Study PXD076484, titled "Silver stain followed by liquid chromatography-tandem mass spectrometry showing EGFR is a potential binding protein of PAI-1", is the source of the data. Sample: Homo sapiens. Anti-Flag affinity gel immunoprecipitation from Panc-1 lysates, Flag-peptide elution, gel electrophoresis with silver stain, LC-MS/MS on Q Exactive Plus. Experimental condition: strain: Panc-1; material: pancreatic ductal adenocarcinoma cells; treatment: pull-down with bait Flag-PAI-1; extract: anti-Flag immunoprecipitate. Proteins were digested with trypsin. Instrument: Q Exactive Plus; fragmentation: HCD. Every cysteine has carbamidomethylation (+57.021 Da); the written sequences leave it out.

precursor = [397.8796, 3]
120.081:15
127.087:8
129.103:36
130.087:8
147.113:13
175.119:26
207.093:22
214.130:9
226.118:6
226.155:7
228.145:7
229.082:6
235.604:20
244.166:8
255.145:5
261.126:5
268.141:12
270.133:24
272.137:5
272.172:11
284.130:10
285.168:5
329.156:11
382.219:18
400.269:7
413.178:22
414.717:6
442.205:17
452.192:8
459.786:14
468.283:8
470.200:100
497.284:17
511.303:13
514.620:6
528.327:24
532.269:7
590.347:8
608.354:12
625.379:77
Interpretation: [+26.0157]-DDRGPPQRPK
Certainty: fairly high, 90%
Mods: an acetaldehyde adduct on the N-terminus | Theoretical neutral mass: 1190.6156 Da | Cleavages seen: 8 of 9 | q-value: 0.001 | Protein match: Eukaryotic translation initiation factor 4B (EIF4B, P23588) | Taxon: Homo sapiens | Precursor neutral mass: 1190.617 Da
What each peak is: y1-H2O (129.103), y1-NH3 (130.087), y1 (147.113), b3++ (207.093), int(RG) (214.130), int(PQ) (226.118), y2-H2O (226.155), a2 (229.082), b4++ (235.604), y2 (244.166), int(DR) (272.137), b5++ (284.130), int(QR) (285.168), int(DRG) (329.156), int(PQR) (382.219), y3 (400.269), b3 (413.178), a4 (442.205), b4-H2O (452.192), y8++ (468.283), b4 (470.200), y4-NH3 (511.303), y4 (528.327), y5-NH3 (608.354), y5 (625.379)